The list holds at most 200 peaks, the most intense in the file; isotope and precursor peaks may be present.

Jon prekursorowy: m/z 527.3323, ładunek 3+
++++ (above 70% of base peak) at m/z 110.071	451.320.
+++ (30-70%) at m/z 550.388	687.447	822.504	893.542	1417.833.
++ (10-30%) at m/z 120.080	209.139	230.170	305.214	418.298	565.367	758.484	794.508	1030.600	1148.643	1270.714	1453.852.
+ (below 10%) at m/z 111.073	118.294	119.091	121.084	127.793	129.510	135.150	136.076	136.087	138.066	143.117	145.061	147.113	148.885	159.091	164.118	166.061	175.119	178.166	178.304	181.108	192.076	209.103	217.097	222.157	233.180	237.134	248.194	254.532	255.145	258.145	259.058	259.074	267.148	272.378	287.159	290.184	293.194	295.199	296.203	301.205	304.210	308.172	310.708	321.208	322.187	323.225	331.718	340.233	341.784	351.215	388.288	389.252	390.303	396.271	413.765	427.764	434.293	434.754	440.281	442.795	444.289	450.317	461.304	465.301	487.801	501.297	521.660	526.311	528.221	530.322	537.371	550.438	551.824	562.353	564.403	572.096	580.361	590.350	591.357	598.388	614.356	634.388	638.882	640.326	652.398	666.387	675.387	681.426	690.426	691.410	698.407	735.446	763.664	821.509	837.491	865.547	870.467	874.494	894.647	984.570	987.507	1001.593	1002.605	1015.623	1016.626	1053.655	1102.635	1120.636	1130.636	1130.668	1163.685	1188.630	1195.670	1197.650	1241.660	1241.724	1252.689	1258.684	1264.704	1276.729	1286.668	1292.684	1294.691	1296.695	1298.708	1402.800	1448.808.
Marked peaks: 451.320 -> y1 | 550.388 -> y2 | 687.447 -> y3 | 758.484 -> y4 | 1015.623 -> y7 | 418.298 -> b1 | 565.367 -> b2 | 652.398 -> b3 | 822.504 -> b5 | 893.542 -> b6 | 1030.600 -> b7 | 434.293 -> y1-NH3 | 634.388 -> b3-H2O | 691.410 -> b4-H2O | 390.303 -> a1 | 537.371 -> a2 | 794.508 -> a5 | 865.547 -> a6 | 1002.605 -> a7 | 521.660 -> parent-NH3^3 | 145.061 -> internal SG | 181.108 -> internal AH-CO | 209.103 -> internal AH | 209.139 -> internal HV-CO | 237.134 -> internal HV | 258.145 -> internal SGL | 308.172 -> internal AHV | 322.187 -> internal LAH | 110.071 -> imm H | 120.080 -> imm F | 305.214 -> cleaved tag | 135.150 -> reporter ion | 111.073 -> imm H 13C | 121.084 -> imm F 13C | 1016.626 -> y7 13C
Candidates: {"[TMTpro]-LFSGLAHVK[TMTpro]": 0.99}
Modifications: a TMTpro tag on the N-terminus and a TMTpro tag on K9; Elemental formula: C62[13C]14H124N14[15N]4O17; Precursor error: +0.5 ppm; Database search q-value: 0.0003; Protein match: Lambda-crystallin homolog (Cryl1, Q99KP3); Protein's organism: Mus musculus

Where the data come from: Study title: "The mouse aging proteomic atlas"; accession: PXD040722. The specimen is from Mus musculus. Sample details: strain: C57BL/6J; genotype: wild type; mixed in run: ages 6, 15, 24 and 30 months. Enzymatic digestion was performed using trypsin. For these measurements the instrument was Orbitrap Fusion Lumos.